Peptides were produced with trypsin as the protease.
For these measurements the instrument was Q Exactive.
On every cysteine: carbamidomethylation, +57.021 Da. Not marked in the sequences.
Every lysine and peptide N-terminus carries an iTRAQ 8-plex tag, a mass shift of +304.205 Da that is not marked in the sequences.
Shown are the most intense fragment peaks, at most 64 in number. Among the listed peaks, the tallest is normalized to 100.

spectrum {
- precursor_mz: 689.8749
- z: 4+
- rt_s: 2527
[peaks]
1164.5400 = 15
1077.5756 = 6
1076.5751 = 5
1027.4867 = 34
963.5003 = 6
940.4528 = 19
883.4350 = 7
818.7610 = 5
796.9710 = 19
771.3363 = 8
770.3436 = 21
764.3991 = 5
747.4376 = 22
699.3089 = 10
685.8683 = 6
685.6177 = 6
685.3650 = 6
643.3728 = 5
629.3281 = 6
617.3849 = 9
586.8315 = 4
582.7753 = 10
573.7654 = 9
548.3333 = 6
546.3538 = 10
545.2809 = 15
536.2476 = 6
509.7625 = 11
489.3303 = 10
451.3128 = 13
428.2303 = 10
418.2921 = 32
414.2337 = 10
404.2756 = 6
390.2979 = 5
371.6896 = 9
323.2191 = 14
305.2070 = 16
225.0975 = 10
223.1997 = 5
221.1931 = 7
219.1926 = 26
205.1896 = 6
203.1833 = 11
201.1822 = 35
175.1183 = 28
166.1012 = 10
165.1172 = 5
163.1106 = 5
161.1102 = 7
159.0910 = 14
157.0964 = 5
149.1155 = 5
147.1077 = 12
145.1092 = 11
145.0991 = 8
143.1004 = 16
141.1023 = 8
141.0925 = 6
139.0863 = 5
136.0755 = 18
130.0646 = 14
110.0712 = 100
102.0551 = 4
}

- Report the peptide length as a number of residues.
  Residue count: 20.

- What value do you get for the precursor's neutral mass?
  It comes to 2755.470 Da, via (m/z − 1.00728) × 4.

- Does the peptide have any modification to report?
  No, none.

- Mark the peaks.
  y1 = 175.1183; y4 = 536.2476; y5 = 699.3089; y6 = 770.3436; y7 = 883.4350; y8 = 940.4528; y9 = 1027.4867; y10 = 1164.5400; y10^2+ = 582.7753; b1 = 418.2921; b2 = 489.3303; b3 = 546.3538; b4 = 617.3849; b9^2+ = 747.4376; b10^2+ = 796.9710; y10-H2O^2+ = 573.7654; a1 = 390.2979; precursor-H2O^4+ = 685.3650; precursor-NH3^4+ = 685.6177; int(HS) = 225.0975; int(KD) = 548.3333; E immonium = 102.0551; H immonium = 110.0712; Y immonium = 136.0755; precursor-NH3^4+ 13C = 685.8683

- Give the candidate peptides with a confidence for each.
  IAGASEKDIVHSGLAYTMER
Assignment confidence: 0.99

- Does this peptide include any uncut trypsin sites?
  Uncut after K7; total 1.

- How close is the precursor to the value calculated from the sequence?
  Since the calculated m/z is 689.8770, the error works out to -3.0 ppm.

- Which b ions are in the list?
  b1, b2, b3, b4, b9 and b10.